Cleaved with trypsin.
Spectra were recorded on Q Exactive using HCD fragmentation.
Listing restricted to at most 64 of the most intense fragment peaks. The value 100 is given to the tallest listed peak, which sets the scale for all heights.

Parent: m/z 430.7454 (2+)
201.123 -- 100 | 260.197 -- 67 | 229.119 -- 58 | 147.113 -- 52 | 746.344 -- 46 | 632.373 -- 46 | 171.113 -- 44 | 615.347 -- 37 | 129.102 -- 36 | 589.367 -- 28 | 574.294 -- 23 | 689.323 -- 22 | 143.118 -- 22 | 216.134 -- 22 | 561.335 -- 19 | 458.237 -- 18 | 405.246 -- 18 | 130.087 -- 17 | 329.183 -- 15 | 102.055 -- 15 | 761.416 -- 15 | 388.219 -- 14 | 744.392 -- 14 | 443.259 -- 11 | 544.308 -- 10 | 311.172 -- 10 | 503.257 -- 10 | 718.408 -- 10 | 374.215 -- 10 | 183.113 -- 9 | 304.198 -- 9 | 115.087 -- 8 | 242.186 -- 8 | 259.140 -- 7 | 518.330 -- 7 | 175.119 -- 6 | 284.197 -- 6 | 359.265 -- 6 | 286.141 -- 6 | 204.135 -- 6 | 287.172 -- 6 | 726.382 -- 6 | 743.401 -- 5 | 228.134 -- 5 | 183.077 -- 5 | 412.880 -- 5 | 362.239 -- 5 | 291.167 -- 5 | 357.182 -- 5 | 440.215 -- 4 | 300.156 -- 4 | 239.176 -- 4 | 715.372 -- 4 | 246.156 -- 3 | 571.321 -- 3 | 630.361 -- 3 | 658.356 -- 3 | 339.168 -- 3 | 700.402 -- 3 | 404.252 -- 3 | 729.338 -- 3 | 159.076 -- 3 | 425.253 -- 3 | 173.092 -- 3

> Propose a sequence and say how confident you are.
VEAGVTR[+0.9840]K (0.90)

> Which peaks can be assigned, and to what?
201.123 a2 | 229.119 b2 | 147.113 y1 | 632.373 y6 | 615.347 y6-NH3 | 129.102 y1-H2O | 561.335 y5 | 405.246 y3 | 130.087 y1-NH3 | 329.183 a4 | 102.055 imm E | 761.416 y7 | 388.219 y3-NH3 | 744.392 y7-NH3 | 544.308 y5-NH3 | 304.198 y2 | 259.140 int. TR[+0.9840] | 287.172 y2-NH3 | 743.401 y7-H2O | 228.134 int. AGV | 357.182 b4 | 300.156 b3 | 339.168 b4-H2O

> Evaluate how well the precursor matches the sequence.
The deviation from the calculated m/z of 430.7454 is -0.1 ppm.

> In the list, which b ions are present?
b2, b3 and b4.

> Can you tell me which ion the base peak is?
m/z 201.123 represents a2, namely the first 2 residues (VE), charge 1+, minus CO.